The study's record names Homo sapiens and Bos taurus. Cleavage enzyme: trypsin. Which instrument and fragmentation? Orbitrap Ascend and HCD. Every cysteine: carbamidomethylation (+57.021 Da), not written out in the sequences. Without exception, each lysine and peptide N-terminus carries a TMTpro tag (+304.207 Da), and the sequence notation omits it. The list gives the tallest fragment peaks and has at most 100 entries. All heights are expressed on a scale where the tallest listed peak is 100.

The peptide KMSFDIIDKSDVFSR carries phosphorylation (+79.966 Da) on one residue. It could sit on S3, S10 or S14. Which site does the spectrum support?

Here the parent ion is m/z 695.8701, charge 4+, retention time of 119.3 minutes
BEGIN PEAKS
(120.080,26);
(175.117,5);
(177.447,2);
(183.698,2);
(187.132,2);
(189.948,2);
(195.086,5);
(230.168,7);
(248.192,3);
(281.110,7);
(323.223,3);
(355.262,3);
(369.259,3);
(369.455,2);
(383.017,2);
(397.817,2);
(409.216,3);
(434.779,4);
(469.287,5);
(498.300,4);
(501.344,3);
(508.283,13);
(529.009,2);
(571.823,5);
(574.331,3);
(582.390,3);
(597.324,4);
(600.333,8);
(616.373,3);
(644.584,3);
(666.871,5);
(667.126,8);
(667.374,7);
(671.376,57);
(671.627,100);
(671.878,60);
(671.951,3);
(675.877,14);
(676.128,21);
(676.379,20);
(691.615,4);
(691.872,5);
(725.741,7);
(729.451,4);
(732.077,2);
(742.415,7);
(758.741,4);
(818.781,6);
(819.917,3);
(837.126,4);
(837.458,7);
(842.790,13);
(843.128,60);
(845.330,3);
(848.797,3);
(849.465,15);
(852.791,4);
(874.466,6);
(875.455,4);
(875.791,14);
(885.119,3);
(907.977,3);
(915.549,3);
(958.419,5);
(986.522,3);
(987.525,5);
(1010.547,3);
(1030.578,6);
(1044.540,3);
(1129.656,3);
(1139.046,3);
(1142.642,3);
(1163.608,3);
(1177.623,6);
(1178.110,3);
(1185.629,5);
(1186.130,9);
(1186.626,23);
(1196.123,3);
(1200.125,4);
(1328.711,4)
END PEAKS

The signal assigned to y(7)^2 at 571.823, y(10)^2 at 742.415 and b(8)^2 at 819.917 is compatible with S3 and not with S10. A fit to y(4) at 508.283, y(10)^2 at 742.415 and b(12)^2 at 1186.626 is obtained with S3 and not with S14. KMS(ph)FDIIDKSDVFSR, with S3 as the site.

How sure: 0.99
Fragment matches:
175.117,y(1)
409.216,y(3)
508.283,y(4)
1142.642,y(7)
571.823,y(7)^2
742.415,y(10)^2
369.259,b(1)^2
434.779,b(2)^2
819.917,b(8)^2
1186.626,b(12)^2
907.977,y(13)-98^2
469.287,b(3)-98^2
600.333,b(5)-98^2
1177.623,b(12)-18^2
1178.110,b(12)-17^2
671.376,precursor-98^4
691.615,precursor-17^4
120.080,immonium F
671.627,precursor-98^4 13C
671.878,precursor-98^4 13C2
691.872,precursor-17^4 13C